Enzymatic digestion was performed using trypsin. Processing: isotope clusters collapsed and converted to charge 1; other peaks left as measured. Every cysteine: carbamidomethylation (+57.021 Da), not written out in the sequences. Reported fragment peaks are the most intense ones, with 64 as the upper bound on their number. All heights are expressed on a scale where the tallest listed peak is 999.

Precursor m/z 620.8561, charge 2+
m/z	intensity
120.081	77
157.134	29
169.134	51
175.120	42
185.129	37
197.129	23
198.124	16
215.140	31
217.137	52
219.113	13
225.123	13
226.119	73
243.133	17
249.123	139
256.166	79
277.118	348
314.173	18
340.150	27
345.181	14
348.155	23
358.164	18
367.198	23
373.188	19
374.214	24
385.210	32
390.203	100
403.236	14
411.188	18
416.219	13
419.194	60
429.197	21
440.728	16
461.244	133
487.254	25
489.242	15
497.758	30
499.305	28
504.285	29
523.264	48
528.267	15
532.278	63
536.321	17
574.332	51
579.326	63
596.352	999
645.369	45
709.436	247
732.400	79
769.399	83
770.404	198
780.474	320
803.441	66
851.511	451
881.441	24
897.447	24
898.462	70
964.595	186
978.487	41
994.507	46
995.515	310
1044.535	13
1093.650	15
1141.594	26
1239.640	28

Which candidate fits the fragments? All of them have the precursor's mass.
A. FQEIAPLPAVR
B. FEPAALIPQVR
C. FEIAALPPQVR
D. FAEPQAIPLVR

The answer is C. b and y ions matched: 2 for A, 5 for B, 11 for C and 4 for D.

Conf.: 99%
Fragment matches: Imm-F (120.08), IA-CO internal (157.13), y(1) (175.12), IA internal (185.13), PQ-CO internal (198.12), EI-CO internal (215.14), EI-H2O internal (225.12), PQ internal (226.12), EI internal (243.13), a(2) (249.12), IAA internal (256.17), b(2) (277.12), EIA internal (314.17), EIAA internal (385.21), b(3) (390.20), b(4) (461.24), y(4) (499.31), a(5) (504.29), b(5) (532.28), y(5)-NH3 (579.33), y(5) (596.35), y(6) (709.44), y(7) (780.47), y(8) (851.51), y(9) (964.60)